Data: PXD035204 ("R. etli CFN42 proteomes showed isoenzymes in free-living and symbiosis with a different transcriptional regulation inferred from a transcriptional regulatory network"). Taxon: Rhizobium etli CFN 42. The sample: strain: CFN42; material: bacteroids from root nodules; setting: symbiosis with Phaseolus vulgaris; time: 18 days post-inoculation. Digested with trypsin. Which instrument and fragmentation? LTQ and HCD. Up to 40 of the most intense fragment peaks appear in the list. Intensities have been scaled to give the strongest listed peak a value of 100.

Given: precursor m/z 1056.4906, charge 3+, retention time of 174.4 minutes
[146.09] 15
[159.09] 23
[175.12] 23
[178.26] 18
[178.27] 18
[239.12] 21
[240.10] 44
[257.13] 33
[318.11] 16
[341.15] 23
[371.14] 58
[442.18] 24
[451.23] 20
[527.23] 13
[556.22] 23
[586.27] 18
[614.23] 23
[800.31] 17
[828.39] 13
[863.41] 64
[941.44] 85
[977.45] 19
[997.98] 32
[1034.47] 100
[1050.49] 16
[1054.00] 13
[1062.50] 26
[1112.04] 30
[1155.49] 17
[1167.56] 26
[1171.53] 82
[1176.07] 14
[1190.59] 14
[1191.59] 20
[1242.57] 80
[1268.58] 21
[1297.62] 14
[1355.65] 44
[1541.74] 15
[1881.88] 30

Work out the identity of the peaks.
{"y8": 1034.47, "y15 2+": 941.44, "y9": 1171.53, "y10": 1242.57, "y6": 863.41, "b3-NH3": 371.14, "b2-NH3": 240.10, "y11": 1355.65, "b2": 257.13, "y16 2+": 997.98, "y15": 1881.88, "y18 2+": 1112.04, "y19-NH3 2+": 1167.56, "y17 2+": 1062.50, "b4-NH3": 442.18, "int PEN": 341.15, "b6-NH3": 614.23, "b5-H2O": 556.22, "immonium W": 159.09, "y1": 175.12, "b2-H2O": 239.12, "b11-H2O": 1268.58, "y3": 451.23, "y7": 977.45, "y9 2+": 586.27, "b10-H2O": 1155.49, "b7-NH3": 800.31, "int MAD": 318.11, "precursor-H2O 3+": 1050.49, "y12": 1541.74, "y19 2+": 1176.07, "y21 2+": 1297.62, "y17-NH3 2+": 1054.00, "y13 2+": 828.39, "int PENW": 527.23}

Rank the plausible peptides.
QQMADGWQVELPENWLAHGNPWEFER
Chance of being right: 99%